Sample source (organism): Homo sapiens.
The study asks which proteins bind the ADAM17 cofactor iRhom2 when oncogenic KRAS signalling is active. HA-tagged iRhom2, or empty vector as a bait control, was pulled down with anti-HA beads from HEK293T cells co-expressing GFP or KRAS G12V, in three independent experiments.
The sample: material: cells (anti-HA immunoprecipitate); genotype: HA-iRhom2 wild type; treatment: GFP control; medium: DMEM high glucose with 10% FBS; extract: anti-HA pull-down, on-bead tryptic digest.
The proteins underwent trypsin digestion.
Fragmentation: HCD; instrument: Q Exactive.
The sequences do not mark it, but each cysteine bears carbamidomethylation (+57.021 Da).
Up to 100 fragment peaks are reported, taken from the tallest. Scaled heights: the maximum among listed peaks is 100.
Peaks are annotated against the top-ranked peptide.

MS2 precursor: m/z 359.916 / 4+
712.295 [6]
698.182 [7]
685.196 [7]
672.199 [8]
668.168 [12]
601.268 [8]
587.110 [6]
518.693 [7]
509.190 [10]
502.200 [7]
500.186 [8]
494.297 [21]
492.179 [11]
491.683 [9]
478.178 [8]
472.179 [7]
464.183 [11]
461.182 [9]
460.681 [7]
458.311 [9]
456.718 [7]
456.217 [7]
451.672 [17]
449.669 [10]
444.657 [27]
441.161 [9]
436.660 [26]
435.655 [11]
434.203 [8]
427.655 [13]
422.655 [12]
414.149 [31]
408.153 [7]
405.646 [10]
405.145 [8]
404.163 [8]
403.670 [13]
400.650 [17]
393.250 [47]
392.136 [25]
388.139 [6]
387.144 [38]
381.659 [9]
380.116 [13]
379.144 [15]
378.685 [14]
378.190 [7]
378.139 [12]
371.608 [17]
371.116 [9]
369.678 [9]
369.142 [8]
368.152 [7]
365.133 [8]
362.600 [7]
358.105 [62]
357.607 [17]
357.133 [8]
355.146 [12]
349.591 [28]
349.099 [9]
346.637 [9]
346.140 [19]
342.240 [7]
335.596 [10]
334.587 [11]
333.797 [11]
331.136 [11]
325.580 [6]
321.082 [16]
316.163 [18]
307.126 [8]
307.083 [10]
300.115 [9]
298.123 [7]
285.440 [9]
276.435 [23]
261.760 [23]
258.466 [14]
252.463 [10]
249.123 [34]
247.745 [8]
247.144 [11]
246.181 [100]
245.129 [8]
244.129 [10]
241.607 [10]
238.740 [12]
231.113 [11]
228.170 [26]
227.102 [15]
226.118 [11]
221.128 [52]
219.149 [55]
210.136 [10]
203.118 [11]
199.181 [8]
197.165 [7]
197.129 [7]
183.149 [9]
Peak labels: 246.181: y2 +VK, 393.250: y3 +F, 197.129: y3 2+, 494.297: y4 +T, 244.129: b2 +KD, 404.163: b3 +C, 380.116: b6 2+ +SE(+37.95)T, 436.660: b7 2+ +L, 472.179: b8 2+ +A, 228.170: y2-H2O, 226.118: b2-H2O, 227.102: b2-NH3, 321.082: b5-NH3 2+, 371.116: b6-H2O 2+, 371.608: b6-NH3 2+, 427.655: b7-H2O 2+
Best hit: KDCSETLATFVK with a calcium ion in place of two protons (+37.947 Da); the site is not settled - good